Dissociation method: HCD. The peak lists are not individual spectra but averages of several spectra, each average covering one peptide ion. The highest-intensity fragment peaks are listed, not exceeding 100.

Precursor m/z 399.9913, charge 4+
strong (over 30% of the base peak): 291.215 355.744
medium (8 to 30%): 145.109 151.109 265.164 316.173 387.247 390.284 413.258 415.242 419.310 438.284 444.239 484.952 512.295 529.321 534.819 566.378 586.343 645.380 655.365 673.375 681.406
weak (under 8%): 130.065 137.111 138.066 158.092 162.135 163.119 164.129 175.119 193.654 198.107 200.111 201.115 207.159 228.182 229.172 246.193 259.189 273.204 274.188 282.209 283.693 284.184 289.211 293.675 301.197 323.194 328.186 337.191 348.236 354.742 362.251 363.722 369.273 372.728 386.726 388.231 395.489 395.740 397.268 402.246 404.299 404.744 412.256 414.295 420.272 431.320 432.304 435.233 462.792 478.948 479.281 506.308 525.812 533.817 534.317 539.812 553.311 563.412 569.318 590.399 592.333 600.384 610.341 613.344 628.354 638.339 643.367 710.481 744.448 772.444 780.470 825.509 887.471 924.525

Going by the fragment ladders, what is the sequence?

Taking the precursor at m/z 399.9913 with its charge of 4+, we get a neutral mass of 1595.936 Da.

y series, read from the C-terminus, starting from water plus a proton (19.018):
y1 291.215: +272.197 = K(+144.10)
y2 563.412: +272.197 = K(+144.10)
y3 710.481: +147.069 = F
y4 825.509: +115.028 = D
From the final y ion to the whole peptide (MH+): 771.43 = an open gap

Take a proton (1.007) as the start and read the b series from the N-terminus:
b2 414.295: +413.288 = a gap that may be L/I + R, after taking off the terminal +144.10 (this step gives no order)
b3 529.321: +115.026 = D
b4 586.343: +57.022 = G
b5 673.375: +87.032 = S
b6 772.444: +99.069 = V
b7 887.471: +115.027 = D
From the end of the b ladder to the whole peptide (MH+, less water): 691.46 = an open gap

Sequence with mass gaps: {413.288}DGSVDFK[+144.1021]K[+144.1021].

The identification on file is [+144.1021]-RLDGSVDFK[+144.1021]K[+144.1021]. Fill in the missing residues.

- [+144.1021]-RL: calculated 413.287, observed 413.288
Whole peptide: calculated 1595.936 Da, measured 1595.936.

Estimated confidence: 0.99
Peak labels: cleaved tag = 145.109, b1++ = 151.109, b3++ = 265.164, y1-H2O = 273.204, y1-NH3 = 274.188, y2++ = 282.209, y1 = 291.215, b4++ = 293.675, b5-H2O++ = 328.186, b5++ = 337.191, y3++ = 355.744, b6++ = 386.726, precursor-H2O++++ = 395.489, precursor-H2O++++ M+1 = 395.740, b2-NH3 = 397.268, y4-NH3++ = 404.744, y4++ = 413.258, b2 = 414.295, internal FK[+144.1021] = 420.272, b7-H2O++ = 435.233, b7++ = 444.239, y5++ = 462.792, y6++ = 506.308, b3-NH3 = 512.295, y7-H2O++ = 525.812, b3 = 529.321, y7++ = 534.819, y2 = 563.412, b4-NH3 = 569.318, b4 = 586.343, y8++ = 592.333, a5 = 645.380, b5-H2O = 655.365, b5 = 673.375, y3 = 710.481, a6 = 744.448, b6 = 772.444, y4 = 825.509, b7 = 887.471